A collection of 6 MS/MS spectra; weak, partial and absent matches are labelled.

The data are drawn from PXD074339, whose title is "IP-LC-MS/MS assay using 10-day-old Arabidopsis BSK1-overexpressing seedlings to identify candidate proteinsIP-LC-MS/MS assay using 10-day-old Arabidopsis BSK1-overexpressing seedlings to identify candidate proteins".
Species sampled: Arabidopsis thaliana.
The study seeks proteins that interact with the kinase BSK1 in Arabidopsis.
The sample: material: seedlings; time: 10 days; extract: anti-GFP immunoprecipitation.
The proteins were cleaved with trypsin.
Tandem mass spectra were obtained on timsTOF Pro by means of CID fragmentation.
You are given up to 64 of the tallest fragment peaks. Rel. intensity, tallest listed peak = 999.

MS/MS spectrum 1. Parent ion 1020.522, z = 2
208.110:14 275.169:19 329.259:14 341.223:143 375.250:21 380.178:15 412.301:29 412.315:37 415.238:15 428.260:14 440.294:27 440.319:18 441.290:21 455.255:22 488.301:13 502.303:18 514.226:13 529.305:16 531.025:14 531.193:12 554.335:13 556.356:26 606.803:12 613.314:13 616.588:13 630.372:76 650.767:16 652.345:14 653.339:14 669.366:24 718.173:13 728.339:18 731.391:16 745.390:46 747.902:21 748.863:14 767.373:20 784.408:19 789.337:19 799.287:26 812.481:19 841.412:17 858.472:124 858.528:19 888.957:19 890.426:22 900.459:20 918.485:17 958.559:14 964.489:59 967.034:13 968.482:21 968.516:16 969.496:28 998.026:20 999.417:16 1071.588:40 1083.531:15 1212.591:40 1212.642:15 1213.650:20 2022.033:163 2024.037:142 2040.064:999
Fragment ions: [(275.169, "y2"), (502.303, "y4"), (630.372, "y5"), (745.390, "y6"), (858.472, "y7"), (1071.588, "y9"), (341.223, "b3"), (440.294, "b4"), (554.335, "b5"), (669.366, "b6"), (841.412, "b8"), (1083.531, "b10"), (652.345, "b6-NH3"), (767.373, "b7-NH3"), (2040.064, "prec")]
Rank 1: IQVVNDN(deam)GQNVLDQQVQK
Estimated probability: 0.95
Chemical formula: C85H142N26O32
Bond coverage: 12 of 17
Observed mass: 2039.029 Da

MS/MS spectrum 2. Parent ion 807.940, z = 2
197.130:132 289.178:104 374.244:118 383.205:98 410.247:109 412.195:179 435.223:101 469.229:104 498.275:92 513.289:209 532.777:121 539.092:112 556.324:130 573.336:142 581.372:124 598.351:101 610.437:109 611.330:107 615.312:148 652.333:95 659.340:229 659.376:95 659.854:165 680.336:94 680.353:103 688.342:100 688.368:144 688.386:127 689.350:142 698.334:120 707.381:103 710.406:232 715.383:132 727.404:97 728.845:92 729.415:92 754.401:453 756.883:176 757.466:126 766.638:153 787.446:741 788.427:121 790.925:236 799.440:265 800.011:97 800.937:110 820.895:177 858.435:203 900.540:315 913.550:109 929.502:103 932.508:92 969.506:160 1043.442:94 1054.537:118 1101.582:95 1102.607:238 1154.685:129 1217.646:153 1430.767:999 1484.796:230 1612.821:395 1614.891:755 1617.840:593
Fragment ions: nothing assigned
Rank 1: no confident match
Observed mass: 1613.865 Da

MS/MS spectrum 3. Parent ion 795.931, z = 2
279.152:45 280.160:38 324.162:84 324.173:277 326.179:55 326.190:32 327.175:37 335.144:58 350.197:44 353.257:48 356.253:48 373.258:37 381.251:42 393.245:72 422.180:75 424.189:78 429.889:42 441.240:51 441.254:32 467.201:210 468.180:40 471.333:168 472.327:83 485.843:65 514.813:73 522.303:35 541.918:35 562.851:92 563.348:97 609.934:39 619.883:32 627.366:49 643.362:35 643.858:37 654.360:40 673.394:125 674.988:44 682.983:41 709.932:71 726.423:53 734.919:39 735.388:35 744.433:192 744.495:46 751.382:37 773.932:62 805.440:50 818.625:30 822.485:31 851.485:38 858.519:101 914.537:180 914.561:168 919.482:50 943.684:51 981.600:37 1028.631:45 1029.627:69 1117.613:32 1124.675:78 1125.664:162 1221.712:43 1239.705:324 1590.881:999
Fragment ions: [(471.333, "y4"), (673.394, "y6"), (744.433, "y7"), (914.537, "y9"), (1124.675, "y11"), (1239.705, "y12"), (467.201, "b3"), (726.423, "y7-H2O"), (324.173, "a2"), (381.251, "int PLGL")]
Rank 1: (cam)-FFDPLGLASDPVKK
Estimated probability: 0.40
Other candidates: none of these, 0.60
Observed mass: 1589.847 Da

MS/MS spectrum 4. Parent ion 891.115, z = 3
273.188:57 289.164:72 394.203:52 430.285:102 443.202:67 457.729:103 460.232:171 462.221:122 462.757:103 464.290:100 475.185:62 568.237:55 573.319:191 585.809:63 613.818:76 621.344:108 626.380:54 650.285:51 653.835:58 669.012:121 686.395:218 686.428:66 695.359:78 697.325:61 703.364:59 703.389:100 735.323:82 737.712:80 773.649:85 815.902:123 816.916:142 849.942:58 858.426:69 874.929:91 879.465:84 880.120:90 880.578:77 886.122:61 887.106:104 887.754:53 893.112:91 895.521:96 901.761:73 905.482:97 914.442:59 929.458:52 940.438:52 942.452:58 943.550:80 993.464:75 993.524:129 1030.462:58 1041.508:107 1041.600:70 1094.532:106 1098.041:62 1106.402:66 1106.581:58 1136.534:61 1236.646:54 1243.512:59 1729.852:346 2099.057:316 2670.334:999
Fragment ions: [(289.164, "y2"), (460.232, "y4"), (573.319, "y5"), (686.395, "y6"), (1041.600, "y9"), (585.809, "y10 2+"), (879.465, "y15 2+"), (914.442, "b8"), (457.729, "b8 2+"), (815.902, "b14 2+"), (1729.852, "b15"), (929.458, "b16 2+"), (993.464, "b17 2+"), (2099.057, "b18"), (1106.581, "b19 2+"), (443.202, "y4-NH3"), (1041.508, "b18-NH3 2+"), (1098.041, "b19-NH3 2+")]
Rank 1: GRDTLGQE(cam)INVTC(cam)EVQQLLGNNR
Estimated probability: 0.10
Other candidates: (cam)-GRDTLGQEINVTC(cam)EVQQLLGNNR, 0.10; GRD(cam)TLGQEINVTC(cam)EVQQLLGNNR, 0.10; none of these, 0.70
The fragments leave the site open.
Observed mass: 2670.323 Da

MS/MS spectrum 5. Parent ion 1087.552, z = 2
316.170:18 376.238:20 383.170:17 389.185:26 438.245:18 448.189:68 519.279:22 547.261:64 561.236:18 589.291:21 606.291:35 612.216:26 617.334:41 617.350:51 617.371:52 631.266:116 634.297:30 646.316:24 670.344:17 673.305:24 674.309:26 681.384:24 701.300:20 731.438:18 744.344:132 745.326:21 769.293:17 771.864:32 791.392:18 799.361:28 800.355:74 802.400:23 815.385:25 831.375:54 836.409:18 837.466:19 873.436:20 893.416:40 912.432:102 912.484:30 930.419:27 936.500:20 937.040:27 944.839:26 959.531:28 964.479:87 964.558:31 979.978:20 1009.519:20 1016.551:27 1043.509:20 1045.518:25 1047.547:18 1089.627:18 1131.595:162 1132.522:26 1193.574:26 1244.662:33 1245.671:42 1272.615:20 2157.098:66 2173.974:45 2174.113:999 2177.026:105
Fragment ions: [(617.334, "y6"), (959.531, "y9"), (1016.551, "y10"), (1131.595, "y11"), (1244.662, "y12"), (936.500, "y18 2+"), (744.344, "b7"), (831.375, "b8"), (930.419, "b9"), (1043.509, "b10"), (912.432, "b9-H2O"), (1245.671, "y12 iso1")]
Rank 1: AC(cam)AEQALSVLN(deam)GTQLGGQSIR
Estimated probability: 0.90
Chemical formula: C89H152N28O33S
Bond coverage: 8 of 20
Observed mass: 2173.089 Da

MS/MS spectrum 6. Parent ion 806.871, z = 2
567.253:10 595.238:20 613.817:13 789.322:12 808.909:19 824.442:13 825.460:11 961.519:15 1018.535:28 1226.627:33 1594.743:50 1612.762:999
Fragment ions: [(824.442, "y7"), (961.519, "y8"), (1018.535, "y9"), (1226.627, "y11"), (613.817, "y11 2+"), (595.238, "b5"), (789.322, "b7"), (1612.762, "prec")]
Rank 1: C(pyrocam)KDAHGHHAQEALR
Estimated probability: 0.40
Other candidates: none of these, 0.60
Observed mass: 1611.727 Da